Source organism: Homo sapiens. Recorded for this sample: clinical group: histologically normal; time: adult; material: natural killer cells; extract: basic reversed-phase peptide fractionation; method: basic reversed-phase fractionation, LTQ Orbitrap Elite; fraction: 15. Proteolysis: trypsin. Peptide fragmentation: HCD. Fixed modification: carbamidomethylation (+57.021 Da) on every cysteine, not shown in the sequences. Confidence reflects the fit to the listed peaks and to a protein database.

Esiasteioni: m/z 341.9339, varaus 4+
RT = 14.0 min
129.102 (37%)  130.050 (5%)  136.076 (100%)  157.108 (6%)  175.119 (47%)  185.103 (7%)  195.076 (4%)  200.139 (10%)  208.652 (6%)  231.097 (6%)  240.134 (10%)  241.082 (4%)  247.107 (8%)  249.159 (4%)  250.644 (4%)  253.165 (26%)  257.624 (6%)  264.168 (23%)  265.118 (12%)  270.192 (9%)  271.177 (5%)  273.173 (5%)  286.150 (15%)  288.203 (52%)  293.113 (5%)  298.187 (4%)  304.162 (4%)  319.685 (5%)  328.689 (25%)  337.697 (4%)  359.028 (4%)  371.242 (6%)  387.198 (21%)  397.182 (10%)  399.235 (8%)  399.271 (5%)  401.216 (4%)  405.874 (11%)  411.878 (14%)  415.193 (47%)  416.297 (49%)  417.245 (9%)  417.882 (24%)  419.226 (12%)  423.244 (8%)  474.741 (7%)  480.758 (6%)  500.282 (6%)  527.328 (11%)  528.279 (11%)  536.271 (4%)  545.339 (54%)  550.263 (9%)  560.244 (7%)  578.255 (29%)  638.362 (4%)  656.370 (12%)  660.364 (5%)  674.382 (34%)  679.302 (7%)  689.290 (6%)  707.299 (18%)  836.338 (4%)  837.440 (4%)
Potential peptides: {"IREEYEEKIR": "firm"}
PTMs: none; Formula: C59H97N17O20; Calculated mass: 1363.7096 Da; Error: -2.3 ppm; Matched intensity: 73%; Source protein: GTPase IMAP family member 4 (GIMAP4, Q9NUV9); Species: Homo sapiens; Residues whose order the peaks leave open: none
Fragment annotation: y1 175.119 | y2 288.203 | y3 416.297 | y3++ 208.652 | y4 545.339 | y4++ 273.173 | y5 674.382 | y5++ 337.697 | y6 837.440 | y6++ 419.226 | y9+++ 417.882 | b2 270.192 | b3 399.235 | b4 528.279 | y1-H2O 157.108 | y2-NH3 271.177 | y3-NH3 399.271 | y3-NH3++ 200.139 | y4-H2O 527.328 | y4-H2O++ 264.168 | y5-H2O 656.370 | y5-H2O++ 328.689 | y7-H2O++ 474.741 | b2-NH3 253.165 | a3 371.242 | a4 500.282 | internal EY-CO 265.118 | internal RE 286.150 | internal EY 293.113 | internal REE-H2O 397.182 | internal REE 415.193 | internal REEY 578.255 | immonium Y 136.076